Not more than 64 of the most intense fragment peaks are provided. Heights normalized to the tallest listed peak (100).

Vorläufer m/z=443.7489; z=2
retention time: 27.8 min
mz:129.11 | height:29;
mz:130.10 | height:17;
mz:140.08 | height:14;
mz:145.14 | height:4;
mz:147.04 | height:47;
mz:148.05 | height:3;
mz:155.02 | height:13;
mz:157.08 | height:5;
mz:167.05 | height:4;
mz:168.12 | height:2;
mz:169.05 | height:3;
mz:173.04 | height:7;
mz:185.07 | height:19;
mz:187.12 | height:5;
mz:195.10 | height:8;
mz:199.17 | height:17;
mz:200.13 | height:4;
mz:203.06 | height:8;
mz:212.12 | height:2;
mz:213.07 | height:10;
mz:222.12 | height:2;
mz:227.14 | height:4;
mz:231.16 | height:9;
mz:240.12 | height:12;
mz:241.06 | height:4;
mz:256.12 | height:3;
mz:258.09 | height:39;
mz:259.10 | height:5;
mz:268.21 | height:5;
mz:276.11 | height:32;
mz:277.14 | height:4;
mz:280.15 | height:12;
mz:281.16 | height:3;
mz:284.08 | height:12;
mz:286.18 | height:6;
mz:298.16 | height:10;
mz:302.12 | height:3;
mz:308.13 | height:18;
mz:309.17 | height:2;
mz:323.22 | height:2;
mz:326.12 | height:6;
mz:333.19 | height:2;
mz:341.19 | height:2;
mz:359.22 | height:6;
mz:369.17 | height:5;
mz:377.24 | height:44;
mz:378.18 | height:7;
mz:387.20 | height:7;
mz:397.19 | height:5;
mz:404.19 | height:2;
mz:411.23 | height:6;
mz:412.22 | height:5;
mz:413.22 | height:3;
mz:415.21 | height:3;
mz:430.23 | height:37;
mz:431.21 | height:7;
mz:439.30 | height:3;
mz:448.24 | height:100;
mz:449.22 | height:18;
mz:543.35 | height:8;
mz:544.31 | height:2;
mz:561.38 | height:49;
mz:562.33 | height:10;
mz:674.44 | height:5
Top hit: (pyro)-QTIIATEK
How sure: 0.99
PTMs: cyclisation to pyroglutamate on the N-terminus | Molecular formula: C39H67N9O14 | Theoretical neutral mass: 885.4807 Da | Mass error: +2.8 ppm | Explained intensity: 63% | Bond coverage: 6 of 7 | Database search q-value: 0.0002
Peaks accounted for:
mz:129.11 | height:29 | ion:y1-H2O;
mz:130.10 | height:17 | ion:?;
mz:140.08 | height:14 | ion:?;
mz:145.14 | height:4 | ion:?;
mz:147.04 | height:47 | ion:y1;
mz:148.05 | height:3 | ion:?;
mz:155.02 | height:13 | ion:?;
mz:157.08 | height:5 | ion:?;
mz:167.05 | height:4 | ion:?;
mz:168.12 | height:2 | ion:?;
mz:169.05 | height:3 | ion:?;
mz:173.04 | height:7 | ion:?;
mz:185.07 | height:19 | ion:a2;
mz:187.12 | height:5 | ion:?;
mz:195.10 | height:8 | ion:b2-H2O;
mz:199.17 | height:17 | ion:?;
mz:200.13 | height:4 | ion:?;
mz:203.06 | height:8 | ion:?;
mz:212.12 | height:2 | ion:?;
mz:213.07 | height:10 | ion:b2;
mz:222.12 | height:2 | ion:?;
mz:227.14 | height:4 | ion:?;
mz:231.16 | height:9 | ion:?;
mz:240.12 | height:12 | ion:?;
mz:241.06 | height:4 | ion:?;
mz:256.12 | height:3 | ion:?;
mz:258.09 | height:39 | ion:y2-H2O;
mz:259.10 | height:5 | ion:?;
mz:268.21 | height:5 | ion:?;
mz:276.11 | height:32 | ion:y2;
mz:277.14 | height:4 | ion:?;
mz:280.15 | height:12 | ion:?;
mz:281.16 | height:3 | ion:?;
mz:284.08 | height:12 | ion:?;
mz:286.18 | height:6 | ion:?;
mz:298.16 | height:10 | ion:a3;
mz:302.12 | height:3 | ion:?;
mz:308.13 | height:18 | ion:b3-H2O;
mz:309.17 | height:2 | ion:?;
mz:323.22 | height:2 | ion:?;
mz:326.12 | height:6 | ion:b3;
mz:333.19 | height:2 | ion:?;
mz:341.19 | height:2 | ion:?;
mz:359.22 | height:6 | ion:y3-H2O;
mz:369.17 | height:5 | ion:?;
mz:377.24 | height:44 | ion:y3;
mz:378.18 | height:7 | ion:y3 isotope;
mz:387.20 | height:7 | ion:?;
mz:397.19 | height:5 | ion:?;
mz:404.19 | height:2 | ion:?;
mz:411.23 | height:6 | ion:a4;
mz:412.22 | height:5 | ion:?;
mz:413.22 | height:3 | ion:?;
mz:415.21 | height:3 | ion:?;
mz:430.23 | height:37 | ion:?;
mz:431.21 | height:7 | ion:?;
mz:439.30 | height:3 | ion:b4;
mz:448.24 | height:100 | ion:y4;
mz:449.22 | height:18 | ion:y4 isotope;
mz:543.35 | height:8 | ion:y5-H2O;
mz:544.31 | height:2 | ion:?;
mz:561.38 | height:49 | ion:y5;
mz:562.33 | height:10 | ion:y5 isotope;
mz:674.44 | height:5 | ion:y6

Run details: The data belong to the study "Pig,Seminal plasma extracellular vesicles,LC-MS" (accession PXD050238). The biological material was derived from Sus scrofa domesticus. Recorded for this sample: strain: Yorkshire; material: seminal plasma extracellular vesicles; extract: ultracentrifugation-isolated vesicles, urea lysis, FASP trypsin digest. Cleavage enzyme: trypsin. Fragmentation was carried out by HCD, with Orbitrap Fusion as the instrument. MS2 resolution: low (0.5 m/z tolerance).